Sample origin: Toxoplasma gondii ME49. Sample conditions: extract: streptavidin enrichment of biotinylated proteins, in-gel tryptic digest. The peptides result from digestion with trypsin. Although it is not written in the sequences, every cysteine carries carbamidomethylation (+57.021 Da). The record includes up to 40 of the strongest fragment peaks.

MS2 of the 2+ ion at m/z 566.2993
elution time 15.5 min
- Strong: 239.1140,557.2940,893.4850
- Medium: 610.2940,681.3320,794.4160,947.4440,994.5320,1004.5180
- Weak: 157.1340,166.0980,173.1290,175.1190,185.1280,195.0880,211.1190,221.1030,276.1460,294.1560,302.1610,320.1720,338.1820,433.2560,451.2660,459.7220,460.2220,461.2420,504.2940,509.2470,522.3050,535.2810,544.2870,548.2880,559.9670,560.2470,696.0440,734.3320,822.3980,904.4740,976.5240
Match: HTVLATGGYGR
Assignment confidence: firm
Intensity explained: 81%
Backbone bonds with an ion: 7 of 10
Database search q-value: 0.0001
Organism: Toxoplasma gondii
Explained peaks: int. LA-CO at 157.1340, y1 at 175.1190, int. LA at 185.1280, a2 at 211.1190, b2-H2O at 221.1030, b2 at 239.1140, b3-H2O at 320.1720, b3 at 338.1820, b4-H2O at 433.2560, b4 at 451.2660, b5-H2O at 504.2940, y5 at 509.2470, b5 at 522.3050, precursor-H2O 2+ at 557.2940, y6 at 610.2940, y7 at 681.3320, y8 at 794.4160, y9 at 893.4850, y10-H2O at 976.5240, y10 at 994.5320